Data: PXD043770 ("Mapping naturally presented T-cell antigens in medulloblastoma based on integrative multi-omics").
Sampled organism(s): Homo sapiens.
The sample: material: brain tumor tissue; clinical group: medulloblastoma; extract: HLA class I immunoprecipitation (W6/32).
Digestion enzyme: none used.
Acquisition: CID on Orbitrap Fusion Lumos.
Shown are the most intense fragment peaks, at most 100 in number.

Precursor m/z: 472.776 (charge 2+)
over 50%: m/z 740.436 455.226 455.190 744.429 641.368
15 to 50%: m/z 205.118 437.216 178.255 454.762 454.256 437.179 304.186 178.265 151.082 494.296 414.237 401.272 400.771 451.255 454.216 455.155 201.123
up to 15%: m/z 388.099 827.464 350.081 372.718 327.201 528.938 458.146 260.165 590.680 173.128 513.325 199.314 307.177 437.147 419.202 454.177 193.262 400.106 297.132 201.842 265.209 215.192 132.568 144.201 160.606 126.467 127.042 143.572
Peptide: TVPPVFVSV
Conf.: almost certain, 99%
Chemical formula: C46H73N9O12
Matched intensity: 35%
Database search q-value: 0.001
Measured neutral mass: 943.537 Da
Residues the ladder does not order: T1-V2, P3-V5
Peaks accounted for:
mz,ion
205.118,y2
304.186,y3
451.255,y4
744.429,y7
201.123,b2
494.296,b5
641.368,b6
740.436,b7
827.464,b8
173.128,a2